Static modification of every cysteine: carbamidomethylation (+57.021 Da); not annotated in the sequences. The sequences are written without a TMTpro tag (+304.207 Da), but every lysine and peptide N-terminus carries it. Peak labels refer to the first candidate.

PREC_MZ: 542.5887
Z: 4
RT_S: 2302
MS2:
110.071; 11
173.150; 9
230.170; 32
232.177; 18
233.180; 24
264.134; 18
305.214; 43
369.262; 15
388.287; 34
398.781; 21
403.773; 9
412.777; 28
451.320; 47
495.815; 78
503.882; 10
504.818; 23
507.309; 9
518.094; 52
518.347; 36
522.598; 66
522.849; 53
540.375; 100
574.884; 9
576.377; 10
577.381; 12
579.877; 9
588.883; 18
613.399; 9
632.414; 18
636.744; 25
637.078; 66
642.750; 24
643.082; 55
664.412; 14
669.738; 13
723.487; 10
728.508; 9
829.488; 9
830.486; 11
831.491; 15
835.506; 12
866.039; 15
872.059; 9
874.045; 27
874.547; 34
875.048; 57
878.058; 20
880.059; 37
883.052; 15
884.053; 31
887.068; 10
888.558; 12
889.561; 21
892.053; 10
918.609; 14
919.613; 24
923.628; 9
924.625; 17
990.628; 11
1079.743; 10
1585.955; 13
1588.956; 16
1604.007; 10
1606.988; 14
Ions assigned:
mz,ion
540.38,y4^2
495.82,b4-98^2
518.09,prec-98^4
451.32,y1
305.21,cleaved tag
518.35,prec-98^4 M+1
412.78,b2^2
369.26,b1^2
990.63,b4-98
1079.74,y4
574.88,y5-98^2
403.77,b2-18^2
Hits: {"KSPS(ph)PVKK": "80%", "KS(ph)PSPVKK": "20%"}
Same sequence; the site is what is uncertain.
Protein: Zinc finger protein 532 (ZNF532, Q9HCE3)
Position in protein: 1006-1013
Observed mass: 2166.326 Da

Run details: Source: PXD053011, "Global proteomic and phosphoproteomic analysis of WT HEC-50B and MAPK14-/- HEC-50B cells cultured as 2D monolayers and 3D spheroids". The sample originates from Homo sapiens. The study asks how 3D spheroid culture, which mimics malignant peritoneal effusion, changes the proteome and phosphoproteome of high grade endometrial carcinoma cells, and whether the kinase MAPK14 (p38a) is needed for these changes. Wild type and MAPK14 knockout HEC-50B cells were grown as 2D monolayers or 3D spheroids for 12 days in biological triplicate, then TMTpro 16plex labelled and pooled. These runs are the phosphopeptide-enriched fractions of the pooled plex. The sample: strain: HEC-50B; material: cells; time: 12 days culture; extract: phosphopeptides (Fe-NTA enrichment); mixed conditions: wild type and MAPK14 knockout, 2D monolayer and 3D spheroid; fraction: 1. Digestion of the proteins employed trypsin. Data were collected with HCD fragmentation on Orbitrap Exploris 480.